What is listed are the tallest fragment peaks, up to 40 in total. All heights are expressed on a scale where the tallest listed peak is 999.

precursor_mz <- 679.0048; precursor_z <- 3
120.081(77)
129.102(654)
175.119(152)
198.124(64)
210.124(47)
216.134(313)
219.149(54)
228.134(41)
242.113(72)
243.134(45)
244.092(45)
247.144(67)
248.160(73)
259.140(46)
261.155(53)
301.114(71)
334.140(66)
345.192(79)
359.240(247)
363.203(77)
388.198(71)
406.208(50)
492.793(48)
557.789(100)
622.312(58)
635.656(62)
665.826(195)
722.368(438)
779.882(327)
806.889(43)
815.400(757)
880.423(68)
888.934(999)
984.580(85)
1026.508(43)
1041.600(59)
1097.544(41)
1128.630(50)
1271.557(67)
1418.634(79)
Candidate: [Carbamyl]-SKFADLSEAANRNNDALR
P(correct): 0.99
Formula: C83H135N29O31; Precursor error: +2.3 ppm; Share of listed intensity explained: 67%; Species: Homo sapiens; Precursor neutral mass: 2033.993 Da; Order taken from the database: A9-D15, A16-L17
Peak identities:
imm(F) 120.081
y1 175.119
b2-NH3 242.113
b2 259.140
internal NDA 301.114
internal FAD 334.140
y3 359.240
b3-H2O 388.198
b3 406.208
y10++ 557.789
y11++ 622.312
y17+++ 635.656
y12++ 665.826
y13++ 722.368
y14++ 779.882
y15-NH3++ 806.889
y15++ 815.400
y16-NH3++ 880.423
y16++ 888.934
y9-NH3 1026.508
y10-NH3 1097.544

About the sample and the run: Source organism: Homo sapiens. Sample conditions: clinical group: histologically normal; time: adult; material: natural killer cells; extract: basic reversed-phase peptide fractionation; method: basic reversed-phase fractionation, LTQ Orbitrap Elite; fraction: 14. Protein digestion was performed with trypsin. The method of fragmentation was HCD.